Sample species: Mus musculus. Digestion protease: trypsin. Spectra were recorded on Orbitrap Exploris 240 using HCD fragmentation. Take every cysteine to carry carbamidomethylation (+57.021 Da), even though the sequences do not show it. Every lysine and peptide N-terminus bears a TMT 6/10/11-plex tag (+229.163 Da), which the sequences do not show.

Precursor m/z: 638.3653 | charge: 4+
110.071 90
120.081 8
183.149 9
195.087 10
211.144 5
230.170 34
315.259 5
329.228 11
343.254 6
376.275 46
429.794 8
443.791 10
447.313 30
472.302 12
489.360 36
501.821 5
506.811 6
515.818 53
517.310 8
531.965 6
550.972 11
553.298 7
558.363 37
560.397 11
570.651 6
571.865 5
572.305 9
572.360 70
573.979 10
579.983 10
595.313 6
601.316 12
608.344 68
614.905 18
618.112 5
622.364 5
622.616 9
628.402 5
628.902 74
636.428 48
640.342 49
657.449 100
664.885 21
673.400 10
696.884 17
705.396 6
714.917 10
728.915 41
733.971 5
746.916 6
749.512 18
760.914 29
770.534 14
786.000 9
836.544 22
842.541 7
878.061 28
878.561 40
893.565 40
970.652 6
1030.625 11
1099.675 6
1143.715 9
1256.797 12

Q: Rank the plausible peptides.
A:
#1 LKGEM[+15.9949]MDLQHGSLFLK, probability 85%
#2 LKGEMM[+15.9949]DLQHGSLFLK, probability 10%

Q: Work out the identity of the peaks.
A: {"110.071": "H immonium", "120.081": "F immonium", "230.170": "whole tag", "315.259": "a1", "343.254": "b1", "376.275": "y1", "443.791": "b4^2", "489.360": "y2", "506.811": "y7-18^2", "515.818": "y7^2", "517.310": "b5^2", "553.298": "b10^3", "572.305": "b11^3", "601.316": "b12^3", "622.364": "precursor-64^4", "622.616": "precursor-64^4+i", "636.428": "y3", "640.342": "b7^2", "696.884": "b8^2", "749.512": "y4", "760.914": "b9^2", "836.544": "y5", "893.565": "y6", "1030.625": "y7"}
Apparently also in the isolation window: INKESLLPIAK (3+), giving y2 447.313, y3 560.397, y4 657.449, y5 770.534, y7 970.652, b6 1143.715, b7 1256.797